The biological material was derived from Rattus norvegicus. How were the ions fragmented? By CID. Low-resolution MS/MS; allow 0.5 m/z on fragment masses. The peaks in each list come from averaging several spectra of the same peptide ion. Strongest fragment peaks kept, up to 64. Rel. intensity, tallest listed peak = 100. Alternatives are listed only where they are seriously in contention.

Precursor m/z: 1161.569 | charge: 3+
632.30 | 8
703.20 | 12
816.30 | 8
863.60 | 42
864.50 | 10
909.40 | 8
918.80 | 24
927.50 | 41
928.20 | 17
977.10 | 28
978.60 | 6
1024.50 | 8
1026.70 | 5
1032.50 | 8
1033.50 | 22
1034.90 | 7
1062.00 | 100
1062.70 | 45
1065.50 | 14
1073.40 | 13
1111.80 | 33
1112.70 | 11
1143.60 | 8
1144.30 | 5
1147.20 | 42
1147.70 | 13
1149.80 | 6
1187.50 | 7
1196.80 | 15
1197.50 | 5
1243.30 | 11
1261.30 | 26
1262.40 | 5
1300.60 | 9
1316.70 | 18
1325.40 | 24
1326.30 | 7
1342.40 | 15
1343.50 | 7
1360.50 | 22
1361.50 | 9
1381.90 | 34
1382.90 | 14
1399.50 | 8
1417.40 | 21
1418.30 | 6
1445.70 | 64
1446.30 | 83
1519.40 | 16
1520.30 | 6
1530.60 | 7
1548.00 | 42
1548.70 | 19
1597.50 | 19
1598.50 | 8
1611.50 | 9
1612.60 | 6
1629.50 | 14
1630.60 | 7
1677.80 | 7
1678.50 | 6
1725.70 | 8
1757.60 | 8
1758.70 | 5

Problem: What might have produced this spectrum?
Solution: EC(cam)VGFGALQEVAVGLVQPASAVLYDYYSPDHK
ID confidence: near certain

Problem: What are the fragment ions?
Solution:
| m/z | ion |
|---|---|
| 703.20 | b7-H2O |
| 863.60 | y15(2+) |
| 909.40 | y7 |
| 927.50 | y16(2+) |
| 928.20 | b18(2+) |
| 977.10 | y17(2+) |
| 1033.50 | y18(2+) or b21-H2O(2+) |
| 1062.00 | y19(2+) |
| 1111.80 | y20(2+) |
| 1147.20 | y21(2+) |
| 1196.80 | y22(2+) |
| 1243.30 | b12-H2O |
| 1261.30 | b12 or y23(2+) |
| 1300.60 | y10 |
| 1325.40 | y24(2+) |
| 1342.40 | b13-H2O |
| 1360.50 | b13 |
| 1361.50 | b13 iso1 |
| 1381.90 | y25(2+) |
| 1417.40 | b14 |
| 1418.30 | b14 iso1 |
| 1445.70 | y27(2+) |
| 1519.40 | y28(2+) |
| 1530.60 | b15 |
| 1548.00 | y29(2+) |
| 1597.50 | y30(2+) |
| 1611.50 | y14-NH3 or b16-H2O |
| 1629.50 | b16 |
| 1630.60 | b16 iso1 |
| 1725.70 | y15 |
| 1757.60 | b17 |
| 1758.70 | b17 iso1 |

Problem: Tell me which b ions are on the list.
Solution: b13, b14, b15, b16, b17 and b18.

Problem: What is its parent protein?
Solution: Complement C4 (C4, P08649), residues 1527 to 1558.

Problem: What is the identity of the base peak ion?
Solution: The peak at m/z 1062.00 belongs to y19(2+), i.e. the last 19 residues (GLVQPASAVLYDYYSPDHK), charge 2+.